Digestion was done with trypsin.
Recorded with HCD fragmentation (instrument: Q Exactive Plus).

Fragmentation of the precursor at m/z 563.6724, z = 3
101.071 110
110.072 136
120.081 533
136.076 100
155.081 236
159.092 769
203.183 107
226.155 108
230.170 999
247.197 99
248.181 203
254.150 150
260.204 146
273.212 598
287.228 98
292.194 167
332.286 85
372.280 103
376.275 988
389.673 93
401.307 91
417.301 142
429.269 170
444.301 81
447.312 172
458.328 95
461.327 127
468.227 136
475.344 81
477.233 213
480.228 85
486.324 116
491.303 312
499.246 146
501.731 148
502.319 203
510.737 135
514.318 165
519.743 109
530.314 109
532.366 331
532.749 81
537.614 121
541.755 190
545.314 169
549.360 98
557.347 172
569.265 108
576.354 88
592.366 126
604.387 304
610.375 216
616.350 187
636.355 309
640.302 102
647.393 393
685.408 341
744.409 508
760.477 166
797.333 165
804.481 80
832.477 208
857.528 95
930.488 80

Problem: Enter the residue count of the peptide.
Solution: It has 11 residues.

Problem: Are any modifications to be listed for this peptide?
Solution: Yes. Modification(s): a TMT 6/10/11-plex tag on the N-terminus and a TMT 6/10/11-plex tag on K11.

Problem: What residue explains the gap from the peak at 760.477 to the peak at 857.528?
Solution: Here the gap is 97.051, a match for proline (P) with its residue mass of 97.053.

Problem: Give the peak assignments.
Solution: 101.071 (immonium Q) | 120.081 (immonium F) | 230.170 (intact tag) | 254.150 (int(PGV)) | 376.275 (y1) | 429.269 (y6^2+) | 491.303 (y2) | 557.347 (b3) | 604.387 (y3) | 685.408 (b4) | 760.477 (y5) | 804.481 (a5) | 832.477 (b5) | 857.528 (y6)

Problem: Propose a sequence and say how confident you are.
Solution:
1. [TMT6plex]-IVDQFPGVLDK[TMT6plex] - almost certain, 99%
Probably co-isolated: [TMT6plex]-DTVAQWLDGVK[TMT6plex], charge 3, m/z 563.99; its peaks: 475.344 (y2) | 532.366 (y3) | 545.314 (b3) | 616.350 (b4) | 647.393 (y4) | 744.409 (b5) | 930.488 (b6)